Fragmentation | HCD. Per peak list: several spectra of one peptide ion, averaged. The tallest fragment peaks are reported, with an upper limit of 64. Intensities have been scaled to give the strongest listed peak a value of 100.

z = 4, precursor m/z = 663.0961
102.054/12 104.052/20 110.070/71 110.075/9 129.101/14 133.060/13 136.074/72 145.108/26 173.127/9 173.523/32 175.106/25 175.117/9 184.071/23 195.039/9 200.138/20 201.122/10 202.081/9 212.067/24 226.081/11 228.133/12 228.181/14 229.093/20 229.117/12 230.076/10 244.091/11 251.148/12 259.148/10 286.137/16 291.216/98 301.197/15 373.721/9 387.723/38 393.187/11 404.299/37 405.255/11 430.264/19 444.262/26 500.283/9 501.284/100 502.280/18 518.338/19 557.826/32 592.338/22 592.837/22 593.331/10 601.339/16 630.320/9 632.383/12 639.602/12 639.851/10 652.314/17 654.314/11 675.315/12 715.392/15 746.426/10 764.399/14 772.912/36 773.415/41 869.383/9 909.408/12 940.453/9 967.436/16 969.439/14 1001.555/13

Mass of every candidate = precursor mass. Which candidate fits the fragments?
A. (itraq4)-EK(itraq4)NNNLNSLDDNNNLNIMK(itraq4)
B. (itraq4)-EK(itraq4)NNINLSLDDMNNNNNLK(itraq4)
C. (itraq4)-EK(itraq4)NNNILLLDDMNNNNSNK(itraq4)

Selected: B, (itraq4)-EK(itraq4)NNINLSLDDMNNNNNLK(itraq4).

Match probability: 99%
Annotated peaks: 501.28: b6++ | 291.22: y1+ | 773.42: b11++ M+1 | 387.72: b4++ | 404.30: y2+ | 772.91: b11++ | 557.83: b7++ | 145.11: intact tag | 444.26: b5++ | 592.84: b8-NH3++ | 592.34: b8-H2O++ | 229.09: NN internal | 104.05: immonium M | 200.14: NI-CO internal | 518.34: y3+ | 601.34: b8++ | 715.39: b10++ | 764.40: b11-NH3++ | 1001.56: b6+ | 632.38: y4+ | 228.13: NI internal | 102.05: immonium E | 229.12: LD internal | 746.43: y5+ | 201.12: LS internal | 593.33: b8-NH3++ M+1 | 373.72: y5++ | 173.13: LS-CO internal